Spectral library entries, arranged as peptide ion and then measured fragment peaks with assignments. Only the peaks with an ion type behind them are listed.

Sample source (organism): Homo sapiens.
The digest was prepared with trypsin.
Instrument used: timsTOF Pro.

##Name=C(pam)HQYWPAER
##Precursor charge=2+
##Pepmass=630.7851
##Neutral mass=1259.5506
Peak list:
266.127 (104) [internal HQ]
312.112 (477) [b2]
440.173 (374) [b3]
455.226 (94) [y4-NH3]
472.250 (661) [y4]
586.217 (79) [b4-NH3]
603.237 (281) [b4]
621.775 (45) [p-H2O++]
658.333 (581) [y5]
761.318 (143) [a5]
789.317 (58) [b5]
804.371 (54) [y6-NH3]
821.395 (993) [y6]
931.445 (138) [y7-H2O]
932.421 (282) [y7-NH3]
949.450 (999) [y7]
1086.518 (323) [y8]
Posterior probability: 99%